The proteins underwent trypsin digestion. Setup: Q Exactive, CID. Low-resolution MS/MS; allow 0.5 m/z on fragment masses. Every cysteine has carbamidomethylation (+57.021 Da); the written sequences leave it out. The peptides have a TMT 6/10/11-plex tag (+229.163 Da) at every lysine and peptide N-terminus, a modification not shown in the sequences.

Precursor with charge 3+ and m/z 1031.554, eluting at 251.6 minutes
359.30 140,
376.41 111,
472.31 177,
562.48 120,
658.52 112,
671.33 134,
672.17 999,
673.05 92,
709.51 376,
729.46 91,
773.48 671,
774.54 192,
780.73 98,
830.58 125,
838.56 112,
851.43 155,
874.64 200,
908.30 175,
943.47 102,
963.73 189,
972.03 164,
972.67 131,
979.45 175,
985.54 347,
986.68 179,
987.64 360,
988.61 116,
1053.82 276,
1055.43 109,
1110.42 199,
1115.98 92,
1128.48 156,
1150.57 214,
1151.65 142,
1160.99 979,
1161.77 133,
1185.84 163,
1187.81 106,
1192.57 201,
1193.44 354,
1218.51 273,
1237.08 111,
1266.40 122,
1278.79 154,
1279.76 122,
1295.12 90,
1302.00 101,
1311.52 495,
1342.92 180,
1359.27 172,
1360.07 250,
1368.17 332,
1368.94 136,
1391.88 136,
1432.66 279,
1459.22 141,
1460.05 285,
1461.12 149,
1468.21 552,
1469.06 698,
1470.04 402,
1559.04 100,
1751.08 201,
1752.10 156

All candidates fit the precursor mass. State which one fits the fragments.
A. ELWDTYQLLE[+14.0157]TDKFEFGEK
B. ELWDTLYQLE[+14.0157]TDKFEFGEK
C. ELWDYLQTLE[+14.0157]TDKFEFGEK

Answer: B

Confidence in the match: highly likely, 90%
Identified fragments: 376.41 is y1; 562.48 is y3; 709.51 is y4; 838.56 is y5; 985.54 is y6; 1342.92 is y7; 672.17 is y7++; 729.46 is y8++; 1559.04 is y9; 851.43 is y10++; 908.30 is y11++; 972.03 is y12++; 1053.82 is y13++; 1110.42 is y14++; 1160.99 is y15++; 1218.51 is y16++; 1311.52 is y17++; 1368.17 is y18++; 359.30 is b1; 472.31 is b2; 658.52 is b3; 773.48 is b4; 874.64 is b5; 987.64 is b6; 1150.57 is b7; 1278.79 is b8; 1391.88 is b9; 1751.08 is b12; 1128.48 is b14++; 1192.57 is b15++; 1266.40 is b16++; 1295.12 is b17++; 774.54 is b4 13C; 986.68 is y6 13C; 988.61 is b6 13C; 1151.65 is b7 13C; 1279.76 is b8 13C; 1752.10 is b12 13C